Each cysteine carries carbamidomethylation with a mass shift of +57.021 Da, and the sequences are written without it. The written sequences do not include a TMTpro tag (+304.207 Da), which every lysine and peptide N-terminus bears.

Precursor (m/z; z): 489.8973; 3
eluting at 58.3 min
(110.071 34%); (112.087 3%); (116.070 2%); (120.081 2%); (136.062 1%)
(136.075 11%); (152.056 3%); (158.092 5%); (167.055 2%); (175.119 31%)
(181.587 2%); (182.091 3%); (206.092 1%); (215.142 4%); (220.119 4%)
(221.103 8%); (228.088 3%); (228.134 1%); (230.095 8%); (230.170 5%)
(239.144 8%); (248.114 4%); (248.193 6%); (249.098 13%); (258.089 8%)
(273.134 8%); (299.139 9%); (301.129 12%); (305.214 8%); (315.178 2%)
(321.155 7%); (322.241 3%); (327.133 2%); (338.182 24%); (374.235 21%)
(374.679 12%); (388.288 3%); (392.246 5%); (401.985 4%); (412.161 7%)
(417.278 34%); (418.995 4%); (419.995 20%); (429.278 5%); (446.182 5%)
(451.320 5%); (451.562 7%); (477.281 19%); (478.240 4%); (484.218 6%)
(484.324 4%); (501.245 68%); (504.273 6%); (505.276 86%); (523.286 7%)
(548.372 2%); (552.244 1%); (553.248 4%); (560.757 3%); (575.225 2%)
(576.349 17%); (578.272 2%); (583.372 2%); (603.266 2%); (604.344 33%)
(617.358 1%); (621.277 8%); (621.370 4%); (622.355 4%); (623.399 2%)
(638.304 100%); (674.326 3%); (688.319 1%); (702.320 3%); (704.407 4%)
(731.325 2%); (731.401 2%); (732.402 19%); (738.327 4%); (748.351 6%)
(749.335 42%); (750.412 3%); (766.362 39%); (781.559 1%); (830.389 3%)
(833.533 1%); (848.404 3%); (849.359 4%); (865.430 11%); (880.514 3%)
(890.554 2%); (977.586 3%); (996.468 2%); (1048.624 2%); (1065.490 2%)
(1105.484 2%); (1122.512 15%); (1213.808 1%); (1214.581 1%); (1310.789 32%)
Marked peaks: 638.30 y4, 505.28 b2-H3PO4, 501.25 y3, 749.34 y5-NH3, 766.36 y5, 110.07 imm(H), 604.34 b3-H3PO4, 175.12 y1, 338.18 y2, 732.40 b4-H3PO4, 301.13 internal-HY, 865.43 y6, 136.08 imm(Y), 299.14 internal-YY-CO, 273.13 internal-HY-CO, 621.28 y4-NH3, 305.21 cleaved tag, 321.16 y2-NH3, 484.22 b5^2, 158.09 y1-NH3, 702.32 b3, 674.33 a3, 848.40 y6-NH3, 112.09 imm(R-NH3), 327.13 internal-YY, 996.47 y7, 228.13 internal-VQ
Proposed peptides:
1. S(ph)MVQHYYR, almost certain, 99%
Chemical formula: C56[13C]7H96N15[15N]2O19PS; Matched intensity: 59%; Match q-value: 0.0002; From protein: Ras-related protein Rab-33B (Rab33b, O35963); Residues: 98-105; Taxon: Mus musculus; Observed mass: 1466.670 Da; Order not fixed by the main ion series: none

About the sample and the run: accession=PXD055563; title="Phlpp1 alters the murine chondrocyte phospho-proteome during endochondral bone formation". Species sampled: Mus musculus. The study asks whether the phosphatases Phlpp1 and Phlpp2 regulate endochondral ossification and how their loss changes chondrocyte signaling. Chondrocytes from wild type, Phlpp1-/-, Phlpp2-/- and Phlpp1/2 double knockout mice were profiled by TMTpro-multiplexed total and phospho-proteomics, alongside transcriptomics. Experimental condition: material: chondrocytes; extract: phosphopeptide enriched (Fe-NTA); fraction: 08. Proteolysis: trypsin. Measurements were performed with Orbitrap Fusion Lumos as the instrument.